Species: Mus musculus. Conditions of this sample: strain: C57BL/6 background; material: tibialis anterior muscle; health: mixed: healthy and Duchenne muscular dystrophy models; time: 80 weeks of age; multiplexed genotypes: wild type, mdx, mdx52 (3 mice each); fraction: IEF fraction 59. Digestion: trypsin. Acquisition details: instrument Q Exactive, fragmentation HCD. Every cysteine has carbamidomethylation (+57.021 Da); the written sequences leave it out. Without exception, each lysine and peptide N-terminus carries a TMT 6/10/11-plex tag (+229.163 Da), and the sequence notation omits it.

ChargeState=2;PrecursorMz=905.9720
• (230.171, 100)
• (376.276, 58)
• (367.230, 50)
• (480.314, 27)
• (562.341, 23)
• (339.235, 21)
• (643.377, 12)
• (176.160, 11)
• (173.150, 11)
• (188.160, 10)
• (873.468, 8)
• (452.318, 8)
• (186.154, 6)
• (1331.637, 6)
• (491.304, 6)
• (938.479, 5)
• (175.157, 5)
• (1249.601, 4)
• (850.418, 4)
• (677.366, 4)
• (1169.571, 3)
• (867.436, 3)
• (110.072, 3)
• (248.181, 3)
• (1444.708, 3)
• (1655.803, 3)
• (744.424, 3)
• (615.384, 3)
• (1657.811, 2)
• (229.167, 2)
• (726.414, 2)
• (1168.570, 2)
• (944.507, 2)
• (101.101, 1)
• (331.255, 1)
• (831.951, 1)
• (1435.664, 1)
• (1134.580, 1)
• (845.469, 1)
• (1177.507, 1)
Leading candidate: HLYTEAW[Trp->Kynurenin]DADK (90%)
Modifications: oxidation to kynurenine on W7 | Chemical formula: C76[13C]8H125N17[15N]2O25 | Monoisotopic mass: 1809.9303 Da | Precursor error: -0.5 ppm | Explained intensity: 86% | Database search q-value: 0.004 | Protein: Nebulin (Neb, A0A571BF58) | Measured neutral mass: 1809.929 Da | Order taken from the database: none
Fragment annotation: 110.072 imm H, 230.171 whole tag, 339.235 a1, 367.230 b1, 376.276 y1, 452.318 a2, 480.314 b2, 491.304 y2, 562.341 y3, 615.384 a3, 643.377 b3, 677.366 y4, 726.414 b4-H2O, 744.424 b4, 845.469 a5, 850.418 y5-NH3, 867.436 y5, 873.468 b5, 938.479 y6, 944.507 b6, 1134.580 b7, 1168.570 y8, 1249.601 b8, 1331.637 y9, 1435.664 b10, 1444.708 y10